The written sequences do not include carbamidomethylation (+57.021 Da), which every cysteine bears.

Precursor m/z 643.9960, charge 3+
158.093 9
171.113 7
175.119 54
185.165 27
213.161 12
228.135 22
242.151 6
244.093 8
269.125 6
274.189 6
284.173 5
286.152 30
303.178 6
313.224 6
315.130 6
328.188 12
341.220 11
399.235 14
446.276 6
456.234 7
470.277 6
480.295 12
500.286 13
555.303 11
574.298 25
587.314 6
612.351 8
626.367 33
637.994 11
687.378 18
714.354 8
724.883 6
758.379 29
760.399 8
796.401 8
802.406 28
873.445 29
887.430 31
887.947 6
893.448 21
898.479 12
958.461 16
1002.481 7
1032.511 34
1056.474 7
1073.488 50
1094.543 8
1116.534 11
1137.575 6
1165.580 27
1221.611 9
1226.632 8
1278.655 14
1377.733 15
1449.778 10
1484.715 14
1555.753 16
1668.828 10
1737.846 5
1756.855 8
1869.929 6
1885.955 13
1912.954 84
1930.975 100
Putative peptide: RGQNVLTEGRDEEALSR 0.99
Molecular formula: C77H132N28O30 | Bonds covered: 8 of 16 | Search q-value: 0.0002 | Protein: Fumarate hydratase class I (fumB, A0ABY3Z0A9) | Position in protein: 115-131 | Observed mass: 1928.966 Da | Order not fixed by the main ion series: R1-N4, L6-E8, G9-D11
Assignments: 175.119 [y1], 446.276 [y4], 1032.511 [y9], 456.234 [b4], 555.303 [b5], 898.479 [b8], 1226.632 [b11], 1484.715 [b13], 1555.753 [b14], 1668.828 [b15], 158.093 [y1-NH3], 958.461 [y8-NH3], 1756.855 [y16-NH3], 1737.846 [b16-H2O], 637.994 [precursor-H2O+++]

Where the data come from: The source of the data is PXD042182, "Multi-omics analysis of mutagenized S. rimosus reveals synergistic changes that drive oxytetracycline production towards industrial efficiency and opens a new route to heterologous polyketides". Organism: Streptomyces rimosus subsp. rimosus. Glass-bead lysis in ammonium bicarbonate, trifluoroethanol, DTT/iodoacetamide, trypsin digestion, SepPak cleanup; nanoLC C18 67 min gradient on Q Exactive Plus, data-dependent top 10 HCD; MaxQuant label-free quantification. Peptides were produced with trypsin as the protease. The peak lists were processed by MaxQuant, which moves fragments of known charge to their 1+ m/z.